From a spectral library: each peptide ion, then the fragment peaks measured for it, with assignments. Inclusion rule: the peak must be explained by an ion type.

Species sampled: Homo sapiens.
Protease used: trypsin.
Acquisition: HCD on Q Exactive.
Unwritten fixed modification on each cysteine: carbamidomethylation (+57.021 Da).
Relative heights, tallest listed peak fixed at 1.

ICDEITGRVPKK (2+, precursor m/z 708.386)
129.102	0.40 y1-H2O
130.086	0.13 y1-NH3
133.043	0.05 immonium C(cam)
147.112	0.27 y1
226.155	0.37 int. PK
246.127	0.15 a2
274.121	0.39 b2
275.207	0.06 y2
276.064	0.17 int. CD
372.260	0.47 y3
389.148	0.24 b3
405.107	0.24 int. CDE
471.328	0.05 y4
490.196	0.11 a4
505.309	0.06 y9-H2O 2+
514.315	0.12 y9 2+
518.190	0.42 b4
571.829	0.05 y10 2+
642.839	0.07 y11-H2O 2+
643.334	0.10 y11-NH3 2+
651.844	0.69 y11 2+
684.449	0.31 y6
699.381	0.13 p-H2O 2+
768.472	0.07 y7-NH3
785.496	0.85 y7
898.580	0.36 y8
945.443	0.26 b8
1016.517	0.28 a9
1027.622	0.35 y9
1044.509	0.59 b9
1125.629	0.07 y10-NH3
1142.650	1.00 y10
1269.661	0.21 b11
1302.680	0.21 y11
Posterior probability: 0.99

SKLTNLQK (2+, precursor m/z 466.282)
101.071	0.02 immonium Q
129.102	1.00 y1-H2O
130.086	0.08 y1-NH3
147.113	0.11 y1
198.123	0.04 b2-H2O
199.107	0.03 b2-NH3
200.139	0.02 int. NL-CO
216.098	0.05 int. TN
216.134	0.18 b2
228.134	0.02 int. NL
242.150	0.02 int. LQ
257.160	0.04 y2-H2O
258.144	0.07 y2-NH3
275.170	0.06 y2
311.171	0.05 int. LTN-H2O
311.207	0.05 b3-H2O
329.182	0.10 int. LTN
329.217	0.08 b3
356.192	0.02 int. NLQ
388.255	0.06 y3
422.764	0.04 y7 2+
442.266	0.06 int. LTNL
457.240	0.02 int. TNLQ
485.270	0.02 y4-NH3
502.297	0.06 y4
586.320	0.02 y5-NH3
603.344	0.25 y5
657.393	0.02 b6
698.418	0.04 y6-H2O
699.404	0.05 y6-NH3
716.428	0.51 y6
Posterior probability: 0.99

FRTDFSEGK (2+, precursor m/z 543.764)
101.108	0.04 immonium K
102.055	0.17 immonium E
120.081	0.24 immonium F
129.102	0.86 y1-H2O
130.086	0.32 y1-NH3
147.112	0.36 y1
186.123	0.25 y2-H2O
187.107	0.10 y2-NH3
199.071	0.03 int. TD-H2O
204.134	1.00 y2
217.081	0.03 int. TD
287.150	0.15 b2-NH3
304.176	0.07 b2
315.165	0.18 y3-H2O
333.176	0.09 y3
420.208	0.08 y4
503.224	0.03 b4-NH3
520.250	0.52 b4
534.757	0.18 p-H2O 2+
567.276	0.17 y5
664.290	0.04 y6-H2O
667.318	0.23 b5
726.355	0.12 a6
736.338	0.20 b6-H2O
754.350	0.37 b6
783.349	0.13 y7
855.397	0.60 a7
865.380	0.08 b7-H2O
883.392	0.92 b7
912.418	0.16 a8
922.407	0.08 b8-H2O
940.413	0.46 b8
Posterior probability: 0.99

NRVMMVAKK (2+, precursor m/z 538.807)
101.107	0.03 immonium K
104.053	0.02 immonium M
129.102	1.00 y1-H2O
130.086	0.22 y1-NH3
147.113	0.30 y1
200.139	0.18 int. AK
254.125	0.04 b2-NH3
257.197	0.04 y2-H2O
271.151	0.03 b2
275.207	0.11 y2
346.244	0.07 y3
353.193	0.02 b3-NH3
484.235	0.03 b4-NH3
501.259	0.06 b4
529.802	0.03 p-H2O 2+
530.297	0.06 p-NH3 2+
604.306	0.04 a5
615.274	0.02 b5-NH3
632.299	0.24 b5
703.373	0.22 a6
714.341	0.02 b6-NH3
731.367	0.35 b6
774.408	0.25 a7
785.383	0.03 b7-NH3
789.440	0.05 y7-NH3
802.404	0.64 b7
806.466	0.02 y7
930.498	0.45 b8
Posterior probability: 0.99